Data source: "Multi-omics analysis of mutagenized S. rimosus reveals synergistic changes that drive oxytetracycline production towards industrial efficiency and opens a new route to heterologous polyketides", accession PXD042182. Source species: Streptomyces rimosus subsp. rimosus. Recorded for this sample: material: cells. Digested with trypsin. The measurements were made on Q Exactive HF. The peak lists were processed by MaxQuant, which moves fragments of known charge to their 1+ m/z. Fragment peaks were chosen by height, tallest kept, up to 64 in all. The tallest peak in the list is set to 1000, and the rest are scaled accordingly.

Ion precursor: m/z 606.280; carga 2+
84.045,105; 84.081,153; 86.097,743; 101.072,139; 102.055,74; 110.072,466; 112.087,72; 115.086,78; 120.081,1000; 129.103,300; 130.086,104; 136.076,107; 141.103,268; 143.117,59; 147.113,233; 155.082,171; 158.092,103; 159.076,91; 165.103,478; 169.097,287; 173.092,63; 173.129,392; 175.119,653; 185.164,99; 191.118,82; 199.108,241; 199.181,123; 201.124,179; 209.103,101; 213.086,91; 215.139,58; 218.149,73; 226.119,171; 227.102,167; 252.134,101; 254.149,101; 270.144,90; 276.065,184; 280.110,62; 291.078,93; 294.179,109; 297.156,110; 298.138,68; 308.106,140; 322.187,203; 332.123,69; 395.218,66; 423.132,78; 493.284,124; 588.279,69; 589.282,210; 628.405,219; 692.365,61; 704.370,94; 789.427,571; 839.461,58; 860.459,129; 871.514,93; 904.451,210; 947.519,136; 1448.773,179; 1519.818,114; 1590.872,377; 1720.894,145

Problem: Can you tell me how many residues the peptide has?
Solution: A total of 10 residues.

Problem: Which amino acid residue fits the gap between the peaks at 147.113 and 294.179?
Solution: The difference is 147.066, which corresponds to phenylalanine (F), residue mass 147.068.

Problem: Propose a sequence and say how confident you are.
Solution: FC[Carbamidomethyl]DPAQAQFK (confident)

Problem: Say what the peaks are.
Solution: 84.045 (immonium Q-NH3), 84.081 (immonium K-NH3), 101.072 (immonium Q), 120.081 (immonium F), 129.103 (y1-H2O), 130.086 (y1-NH3), 147.113 (y1), 280.110 (a2), 294.179 (y2), 297.156 (internal PAQ), 308.106 (b2), 395.218 (y7++), 423.132 (b3), 493.284 (y4), 692.365 (y6), 789.427 (y7), 904.451 (y8)

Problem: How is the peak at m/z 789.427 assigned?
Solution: What appears at m/z 789.427 is y7, namely the last 7 residues (PAQAQFK), charge 1+.

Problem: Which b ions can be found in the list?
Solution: b2 and b3.

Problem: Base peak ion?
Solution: The signal at m/z 120.081 corresponds to immonium F, namely the immonium ion of phenylalanine.